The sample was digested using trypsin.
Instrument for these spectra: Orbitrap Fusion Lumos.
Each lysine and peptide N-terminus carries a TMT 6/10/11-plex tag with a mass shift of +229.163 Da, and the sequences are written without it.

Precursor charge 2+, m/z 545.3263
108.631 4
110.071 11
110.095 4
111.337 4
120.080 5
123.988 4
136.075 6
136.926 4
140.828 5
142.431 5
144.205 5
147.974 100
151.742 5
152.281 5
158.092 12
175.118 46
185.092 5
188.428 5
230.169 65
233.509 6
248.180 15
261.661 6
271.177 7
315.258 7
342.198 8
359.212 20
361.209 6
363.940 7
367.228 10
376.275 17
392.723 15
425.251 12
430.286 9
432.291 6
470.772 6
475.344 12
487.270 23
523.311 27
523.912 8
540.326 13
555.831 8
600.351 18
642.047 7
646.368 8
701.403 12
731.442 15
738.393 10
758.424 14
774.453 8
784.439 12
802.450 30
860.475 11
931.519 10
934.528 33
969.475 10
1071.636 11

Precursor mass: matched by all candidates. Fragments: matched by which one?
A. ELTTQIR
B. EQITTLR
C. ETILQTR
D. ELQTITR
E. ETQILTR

B (EQITTLR).

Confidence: 0.95
Fragment matches:
158.092,y1-17
175.118,y1
230.169,cleaved tag
271.177,y2-17
359.212,b1
487.270,b2
600.351,b3
701.403,b4
731.442,y6
774.453,a5
784.439,b5-18
802.450,b5